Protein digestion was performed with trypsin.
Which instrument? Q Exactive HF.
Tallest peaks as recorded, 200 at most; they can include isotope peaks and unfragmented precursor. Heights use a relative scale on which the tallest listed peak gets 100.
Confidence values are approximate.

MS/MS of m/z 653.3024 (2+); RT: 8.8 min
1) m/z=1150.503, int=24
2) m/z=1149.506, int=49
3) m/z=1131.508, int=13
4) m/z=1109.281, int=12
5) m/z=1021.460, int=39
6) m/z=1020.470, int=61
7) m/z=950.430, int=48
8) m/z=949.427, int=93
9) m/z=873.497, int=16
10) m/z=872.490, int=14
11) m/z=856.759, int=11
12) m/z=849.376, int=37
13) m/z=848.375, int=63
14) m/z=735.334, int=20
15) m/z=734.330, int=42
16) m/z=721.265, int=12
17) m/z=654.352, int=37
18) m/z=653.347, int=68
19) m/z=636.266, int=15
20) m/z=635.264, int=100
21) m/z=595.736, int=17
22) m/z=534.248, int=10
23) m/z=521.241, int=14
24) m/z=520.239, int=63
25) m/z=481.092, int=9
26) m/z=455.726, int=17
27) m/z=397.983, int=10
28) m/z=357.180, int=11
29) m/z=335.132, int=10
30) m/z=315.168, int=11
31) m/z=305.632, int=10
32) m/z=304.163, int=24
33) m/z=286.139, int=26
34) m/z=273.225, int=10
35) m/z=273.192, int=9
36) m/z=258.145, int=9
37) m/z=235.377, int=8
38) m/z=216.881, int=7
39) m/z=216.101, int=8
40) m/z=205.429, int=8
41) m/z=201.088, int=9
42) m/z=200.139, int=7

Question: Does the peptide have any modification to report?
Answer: No.

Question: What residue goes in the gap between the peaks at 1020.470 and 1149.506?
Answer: A gap of 129.036 fits glutamate (E), residue mass 129.043.

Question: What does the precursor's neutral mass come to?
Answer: 1304.590 Da; that is (m/z − 1.00728) times 2.

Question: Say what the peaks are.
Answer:
mz,ion
304.163,y2
520.239,y4
635.264,y5
734.330,y6
848.375,y7
949.427,y8
1020.470,y9
1149.506,y10
286.139,b3
357.180,b4
1131.508,y10-H2O
258.145,a3
201.088,internal EA
315.168,internal TNV
521.241,y4 M+1
636.266,y5 M+1
735.334,y6 M+1
849.376,y7 M+1
950.430,y8 M+1
1150.503,y10 M+1

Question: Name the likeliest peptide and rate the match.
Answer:
1. GVEATNVDSEER [99%]

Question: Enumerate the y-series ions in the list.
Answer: y2, y4, y5, y6, y7, y8, y9 and y10.

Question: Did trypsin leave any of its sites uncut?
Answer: None.

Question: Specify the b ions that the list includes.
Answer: b3 and b4.

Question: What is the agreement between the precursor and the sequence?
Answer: m/z (calc) = 653.2995; error = +4.4 ppm.